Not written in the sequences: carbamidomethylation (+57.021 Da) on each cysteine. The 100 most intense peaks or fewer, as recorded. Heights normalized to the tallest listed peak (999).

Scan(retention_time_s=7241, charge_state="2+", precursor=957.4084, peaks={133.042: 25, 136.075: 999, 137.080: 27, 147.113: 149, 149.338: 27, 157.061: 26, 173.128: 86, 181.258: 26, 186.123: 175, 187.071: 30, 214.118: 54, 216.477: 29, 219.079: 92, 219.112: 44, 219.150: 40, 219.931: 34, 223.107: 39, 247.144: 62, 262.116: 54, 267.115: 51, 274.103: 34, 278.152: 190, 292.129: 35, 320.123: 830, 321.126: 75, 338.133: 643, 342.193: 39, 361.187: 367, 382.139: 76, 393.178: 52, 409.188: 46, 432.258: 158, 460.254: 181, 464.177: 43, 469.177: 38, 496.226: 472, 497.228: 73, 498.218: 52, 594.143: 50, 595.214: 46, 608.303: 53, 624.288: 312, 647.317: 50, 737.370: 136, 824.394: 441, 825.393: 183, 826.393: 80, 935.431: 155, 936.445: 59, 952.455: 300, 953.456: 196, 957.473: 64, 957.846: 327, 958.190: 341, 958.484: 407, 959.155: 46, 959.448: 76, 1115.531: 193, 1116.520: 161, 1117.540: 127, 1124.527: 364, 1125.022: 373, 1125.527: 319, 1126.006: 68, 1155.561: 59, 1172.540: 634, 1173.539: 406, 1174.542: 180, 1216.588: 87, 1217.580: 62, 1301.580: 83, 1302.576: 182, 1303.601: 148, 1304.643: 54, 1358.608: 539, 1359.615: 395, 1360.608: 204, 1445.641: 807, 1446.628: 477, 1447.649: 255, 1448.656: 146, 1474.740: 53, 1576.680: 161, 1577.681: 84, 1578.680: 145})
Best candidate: SSYMSGEGYQSLQSMMK
How sure: confident
Other candidates: -
Modified residues: none
Calculated mass: 1912.8005 Da
Explained intensity: 61%
Source protein: Cyclin-K (CCNK, O75909)
Position in protein: 436-452
Species: Homo sapiens
Neutral mass: 1912.802 Da
Identified fragments: y1 147.113, y2 278.152, y3 409.188, y4 496.226, y5 624.288, y6 737.370, y7 824.394, y8 952.455, y9 1115.531, y10 1172.540, y11 1301.580, y12 1358.608, y13 1445.641, y14 1576.680, b3 338.133, b4 469.177, y8-NH3 935.431, b2-H2O 157.061, b3-H2O 320.123, b6-H2O 595.214, int(GE) 187.071, int(MS) 219.079, int(SGE) 274.103, int(YQ) 292.129, Y immonium 136.075, Y immonium iso1 137.080, b3-H2O iso1 321.126, y4 iso1 497.228, y7 iso1 825.393, y7 iso2 826.393, y8 iso1 953.456, y10 iso1 1173.539, y10 iso2 1174.542, y12 iso1 1359.615, y12 iso2 1360.608, y14 iso1 1577.681, y14 iso2 1578.680

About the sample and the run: Sample source (organism): Homo sapiens. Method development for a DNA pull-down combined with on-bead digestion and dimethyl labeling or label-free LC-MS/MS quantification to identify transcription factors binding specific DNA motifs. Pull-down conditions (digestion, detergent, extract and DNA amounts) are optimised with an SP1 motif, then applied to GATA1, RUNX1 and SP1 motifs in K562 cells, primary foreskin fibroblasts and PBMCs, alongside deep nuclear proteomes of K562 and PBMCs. Experimental condition: strain: K562; treatment: none (nuclear proteome); extract: nuclear extract, FASP digest; method: label-free, SAX fractionation; fraction: SAX pH 5. Fragmentation was carried out by HCD.